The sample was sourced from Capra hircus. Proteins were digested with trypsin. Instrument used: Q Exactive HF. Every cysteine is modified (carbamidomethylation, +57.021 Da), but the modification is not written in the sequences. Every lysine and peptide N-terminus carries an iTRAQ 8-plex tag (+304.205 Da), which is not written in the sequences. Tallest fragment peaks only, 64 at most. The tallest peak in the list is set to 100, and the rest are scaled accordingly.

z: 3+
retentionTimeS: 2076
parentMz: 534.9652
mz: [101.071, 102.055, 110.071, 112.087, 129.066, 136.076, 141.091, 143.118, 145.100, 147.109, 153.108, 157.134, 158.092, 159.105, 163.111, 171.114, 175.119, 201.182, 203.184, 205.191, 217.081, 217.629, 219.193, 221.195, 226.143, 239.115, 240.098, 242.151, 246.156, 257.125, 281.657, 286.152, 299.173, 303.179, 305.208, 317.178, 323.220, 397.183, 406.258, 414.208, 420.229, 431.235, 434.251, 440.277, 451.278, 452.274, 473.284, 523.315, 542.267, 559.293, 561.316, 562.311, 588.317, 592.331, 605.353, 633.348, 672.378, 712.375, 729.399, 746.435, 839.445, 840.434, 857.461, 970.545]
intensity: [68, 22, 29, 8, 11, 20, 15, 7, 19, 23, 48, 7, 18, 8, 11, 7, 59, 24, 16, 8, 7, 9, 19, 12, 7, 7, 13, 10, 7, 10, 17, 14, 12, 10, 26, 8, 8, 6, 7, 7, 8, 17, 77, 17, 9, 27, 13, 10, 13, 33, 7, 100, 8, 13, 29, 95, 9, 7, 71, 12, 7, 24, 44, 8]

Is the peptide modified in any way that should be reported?
The answer is no.

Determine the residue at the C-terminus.
R (arginine).

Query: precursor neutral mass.
Subtract 1.00728 from the m/z and multiply the result by 3: 1601.874 Da.

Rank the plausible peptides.
#1 EQALQGLQQQR - confident

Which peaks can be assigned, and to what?
101.07 imm. Q
102.06 imm. E
112.09 imm. R-NH3
143.12 internal-GL-CO
158.09 y1-NH3+
171.11 internal-GL
175.12 y1+
242.15 internal-LQ
257.13 internal-QQ
286.15 y2-NH3+
299.17 internal-LQG
303.18 y2+
406.26 a1+
414.21 y3-NH3+
431.24 y3+
434.25 b1+
542.27 y4-NH3+
559.29 y4+
562.31 b2+
605.35 a3+
633.35 b3+
672.38 y5+
712.38 y6-NH3+
729.40 y6+
746.44 b4+
840.43 y7-NH3+
857.46 y7+
970.55 y8+

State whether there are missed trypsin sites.
Missed cleavages: none.

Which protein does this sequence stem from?
Early endosome antigen 1 (EEA1, A0A452FJ03), residues 788 to 798.

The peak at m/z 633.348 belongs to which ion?
You are looking at b3+ at m/z 633.348, which corresponds to the first 3 residues (EQA), charge 1+.

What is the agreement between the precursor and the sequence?
Calculated m/z 534.9670 implies an error of -3.4 ppm.